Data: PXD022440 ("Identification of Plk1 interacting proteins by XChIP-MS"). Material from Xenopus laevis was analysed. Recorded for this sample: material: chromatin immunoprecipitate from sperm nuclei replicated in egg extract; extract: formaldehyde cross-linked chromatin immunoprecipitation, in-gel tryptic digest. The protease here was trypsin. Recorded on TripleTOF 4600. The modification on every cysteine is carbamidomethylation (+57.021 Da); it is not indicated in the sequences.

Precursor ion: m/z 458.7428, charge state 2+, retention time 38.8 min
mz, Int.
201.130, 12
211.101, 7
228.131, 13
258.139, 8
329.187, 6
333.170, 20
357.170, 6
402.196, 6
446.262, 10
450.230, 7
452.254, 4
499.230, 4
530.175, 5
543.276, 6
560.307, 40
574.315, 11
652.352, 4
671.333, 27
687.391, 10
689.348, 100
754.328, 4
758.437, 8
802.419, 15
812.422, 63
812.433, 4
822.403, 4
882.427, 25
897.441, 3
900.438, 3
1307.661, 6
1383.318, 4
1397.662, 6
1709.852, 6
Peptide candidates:
1. NLENLGEK, 0.98
PTMs: none
Calculated mass: 915.4662 Da
Precursor mass error: +5.3 ppm
Matched peaks:
446.262 y4
560.307 y5
689.348 y6
802.419 y7
228.131 b2
543.276 y5-NH3
671.333 y6-H2O
329.187 a3
450.230 precursor-NH3(2+)